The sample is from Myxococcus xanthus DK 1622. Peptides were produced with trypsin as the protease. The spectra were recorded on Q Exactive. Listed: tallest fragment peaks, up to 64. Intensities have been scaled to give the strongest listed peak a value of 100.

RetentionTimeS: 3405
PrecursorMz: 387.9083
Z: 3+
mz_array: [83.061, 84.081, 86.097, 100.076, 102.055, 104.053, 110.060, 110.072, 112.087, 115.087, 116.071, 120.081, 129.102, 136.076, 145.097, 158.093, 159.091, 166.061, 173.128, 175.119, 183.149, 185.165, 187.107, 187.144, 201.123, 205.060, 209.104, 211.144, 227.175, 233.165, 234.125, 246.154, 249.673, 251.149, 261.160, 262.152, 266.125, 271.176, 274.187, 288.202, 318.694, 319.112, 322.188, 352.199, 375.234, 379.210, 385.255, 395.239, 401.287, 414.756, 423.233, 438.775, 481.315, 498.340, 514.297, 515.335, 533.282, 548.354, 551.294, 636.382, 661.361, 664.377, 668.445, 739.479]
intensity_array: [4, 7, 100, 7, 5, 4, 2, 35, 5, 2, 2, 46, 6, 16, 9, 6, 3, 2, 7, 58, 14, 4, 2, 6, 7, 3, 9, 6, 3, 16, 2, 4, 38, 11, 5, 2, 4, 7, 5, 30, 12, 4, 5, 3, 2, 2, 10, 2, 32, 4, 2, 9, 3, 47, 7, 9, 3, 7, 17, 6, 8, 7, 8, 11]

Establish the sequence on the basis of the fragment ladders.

The precursor ion at m/z 387.9083 carries charge 3+, so its neutral mass is 1160.703 Da.

With water plus a proton (19.018) as the starting point, the y ladder from the C-terminus reads:
y1 175.119: +156.101 = R
y2 288.202: +113.083 = L/I
y3 401.287: +113.085 = L/I
y4 498.340: +97.053 = P
y6 668.445: +170.105 = perhaps A + V, or G + L/I (order unknown)
y7 739.479: +71.034 = A
Subtract the last y ion from the whole peptide (MH+): 422.23 = a gap, left open

b ladder as read from the N-terminus, with a proton (1.007) as the base:
b(n) 423.233: +422.226 = a gap, left open
b(n) 551.294: +128.061 = perhaps Q, or A + G (order unknown)
b(n) 664.377: +113.083 = L/I

Across the two ladders, b 551.294 to the complement of y 668.445: 57.02 = G

Reading, N- to C-terminus: <gap 422.226>AGLPLLR (unresolved stretches are given as masses). Leu and Ile weigh the same, so both are written L.

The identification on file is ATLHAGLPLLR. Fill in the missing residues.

The gap of 422.226 is ATLH, calculated 422.228.
Total: 1160.703 Da calculated, 1160.703 Da from the precursor.

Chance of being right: 0.99
Peak assignments: imm. L/I 86.097, y(1)+ 175.119, y(4)+ 498.340, y(4)++ 249.673, imm. H 110.072, y(3)+ 401.287, y(2)+ 288.202, b(6)+ 551.294, int. LP-CO 183.149, int. LH 251.149, y(7)+ 739.479, a(2)+ 145.097, y(8)++ 438.775, int. HA 209.104, y(6)+ 668.445, b(7)+ 664.377, y(2)-NH3+ 271.176, a(7)+ 636.382, int. LP 211.144, y(1)-NH3+ 158.093, int. LHA 322.188, imm. R-NH3 112.087, int. HAG 266.125, b(6)-H2O+ 533.282, y(4)-NH3+ 481.315, int. LL 227.175, int. TLH 352.199, a(4)+ 395.239, b(4)+ 423.233, int. LHAG 379.210